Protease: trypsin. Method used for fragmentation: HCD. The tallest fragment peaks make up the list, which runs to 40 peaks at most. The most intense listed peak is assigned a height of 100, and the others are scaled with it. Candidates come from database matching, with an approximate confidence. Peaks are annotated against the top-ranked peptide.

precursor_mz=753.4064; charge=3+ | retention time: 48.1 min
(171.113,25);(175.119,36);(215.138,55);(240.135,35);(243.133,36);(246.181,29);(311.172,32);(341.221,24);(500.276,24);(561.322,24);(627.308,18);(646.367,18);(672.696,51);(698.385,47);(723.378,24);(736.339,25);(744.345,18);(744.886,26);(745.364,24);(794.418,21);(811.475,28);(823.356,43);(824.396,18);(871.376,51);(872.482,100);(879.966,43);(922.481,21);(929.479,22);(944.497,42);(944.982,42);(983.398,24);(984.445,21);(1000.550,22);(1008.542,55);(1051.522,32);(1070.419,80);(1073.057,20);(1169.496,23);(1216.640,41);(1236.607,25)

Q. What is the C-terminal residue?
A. The residue is lysine (K).

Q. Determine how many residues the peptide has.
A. 20 amino acid residues.

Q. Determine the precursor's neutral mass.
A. 2257.197 Da; that is (m/z − 1.00728) times 3.

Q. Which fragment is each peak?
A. 215.138 -> a2+, 243.133 -> b2+, 246.181 -> y2+, 500.276 -> b4+, 646.367 -> y6+, 672.696 -> y18+++, 872.482 -> y8+, 879.966 -> y16++, 929.479 -> b8+, 944.497 -> y17++, 1000.550 -> y9+, 1008.542 -> y18++, 1073.057 -> y19++, 1216.640 -> y11+

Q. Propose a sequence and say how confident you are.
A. IEKEGMQLISEKPETEAVVK (99%)